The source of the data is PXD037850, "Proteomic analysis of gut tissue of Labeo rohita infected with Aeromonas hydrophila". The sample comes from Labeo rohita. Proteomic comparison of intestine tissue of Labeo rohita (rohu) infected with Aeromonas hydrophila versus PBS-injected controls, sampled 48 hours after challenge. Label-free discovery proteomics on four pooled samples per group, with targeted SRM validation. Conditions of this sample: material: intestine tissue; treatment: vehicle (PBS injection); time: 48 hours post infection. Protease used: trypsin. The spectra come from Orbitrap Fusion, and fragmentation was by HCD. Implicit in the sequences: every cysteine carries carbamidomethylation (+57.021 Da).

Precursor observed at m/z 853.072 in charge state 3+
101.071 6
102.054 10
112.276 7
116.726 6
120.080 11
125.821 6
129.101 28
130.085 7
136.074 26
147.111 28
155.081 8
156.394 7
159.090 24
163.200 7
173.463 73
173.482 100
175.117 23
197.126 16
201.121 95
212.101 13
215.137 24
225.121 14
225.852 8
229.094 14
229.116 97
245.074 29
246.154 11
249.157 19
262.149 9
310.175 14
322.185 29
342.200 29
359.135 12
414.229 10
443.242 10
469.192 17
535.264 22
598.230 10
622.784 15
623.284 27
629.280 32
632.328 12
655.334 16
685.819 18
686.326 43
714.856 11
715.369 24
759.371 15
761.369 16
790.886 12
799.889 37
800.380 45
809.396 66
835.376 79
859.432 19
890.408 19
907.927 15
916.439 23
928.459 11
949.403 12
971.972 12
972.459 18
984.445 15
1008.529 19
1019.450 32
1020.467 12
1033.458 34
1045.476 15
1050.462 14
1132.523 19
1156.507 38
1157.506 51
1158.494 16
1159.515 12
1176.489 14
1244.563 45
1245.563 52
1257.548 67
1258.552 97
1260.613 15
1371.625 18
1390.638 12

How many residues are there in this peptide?
21 residues.

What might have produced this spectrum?
(pyro)-QLEDEQNSLKEQLEEEEEAKR
Conf.: 0.99

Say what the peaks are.
* 101.071 = immonium Q
* 102.054 = immonium E
* 175.117 = y1
* 197.126 = a2
* 225.121 = b2
* 469.192 = b4
* 598.230 = b5
* 632.328 = y5
* 686.326 = y11-H2O 2+
* 759.371 = y12 2+
* 761.369 = y6
* 859.432 = y14 2+
* 890.408 = y7
* 907.927 = y15-NH3 2+
* 916.439 = y15 2+
* 971.972 = y16-NH3 2+
* 1019.450 = y8
* 1132.523 = y9
* 1158.494 = y19-NH3 2+
* 1260.613 = y10
* 1371.625 = y11-H2O

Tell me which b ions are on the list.
b2, b4 and b5.

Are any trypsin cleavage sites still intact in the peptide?
Missed after K10 and K20; count 2.